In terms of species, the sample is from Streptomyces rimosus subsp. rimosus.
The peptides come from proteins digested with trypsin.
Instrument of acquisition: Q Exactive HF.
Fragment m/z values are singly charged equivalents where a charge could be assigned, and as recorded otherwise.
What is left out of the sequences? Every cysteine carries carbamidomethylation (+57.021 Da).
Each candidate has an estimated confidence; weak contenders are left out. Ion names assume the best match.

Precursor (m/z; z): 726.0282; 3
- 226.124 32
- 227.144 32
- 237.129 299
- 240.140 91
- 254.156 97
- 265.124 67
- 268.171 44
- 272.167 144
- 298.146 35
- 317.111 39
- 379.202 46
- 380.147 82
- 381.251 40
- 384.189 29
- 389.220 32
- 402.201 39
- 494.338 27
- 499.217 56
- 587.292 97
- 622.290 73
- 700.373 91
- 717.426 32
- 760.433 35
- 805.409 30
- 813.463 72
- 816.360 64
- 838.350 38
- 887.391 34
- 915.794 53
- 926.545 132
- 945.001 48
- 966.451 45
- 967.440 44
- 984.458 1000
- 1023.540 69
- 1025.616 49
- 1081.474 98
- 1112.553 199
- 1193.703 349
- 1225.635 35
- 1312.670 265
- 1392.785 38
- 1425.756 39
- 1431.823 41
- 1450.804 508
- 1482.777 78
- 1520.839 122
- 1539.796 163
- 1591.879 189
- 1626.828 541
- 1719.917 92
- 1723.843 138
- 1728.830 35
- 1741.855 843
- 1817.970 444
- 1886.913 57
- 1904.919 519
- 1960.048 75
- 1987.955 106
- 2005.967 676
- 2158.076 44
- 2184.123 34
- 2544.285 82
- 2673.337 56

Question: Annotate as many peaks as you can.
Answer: 317.111: internal-DSGG | 379.202: y3 | 380.147: internal-TYD | 622.290: y5 | 805.409: y16-NH3^2 | 966.451: y9-H2O | 967.440: y9-NH3 | 984.458: y9 | 1112.553: y10 | 1225.635: y11 | 1312.670: y12 | 1425.756: y13 | 1482.777: y14 | 1539.796: y15 | 1626.828: y16 | 1723.843: y17-H2O | 1741.855: y17 | 1886.913: y18-H2O | 1904.919: y18 | 1987.955: y19-H2O | 2005.967: y19

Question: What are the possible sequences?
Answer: GITYDSGGISLKPAGHNETMK, confident, 99%

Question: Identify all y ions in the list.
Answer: y3, y5, y9, y10, y11, y12, y13, y14, y15, y16, y17, y18 and y19.

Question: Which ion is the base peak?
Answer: The ion y9 accounts for m/z 984.458: the last 9 residues (PAGHNETMK), charge 1+.

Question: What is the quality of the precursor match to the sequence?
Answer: Referenced to the computed m/z of 726.0283, the error is -0.1 ppm.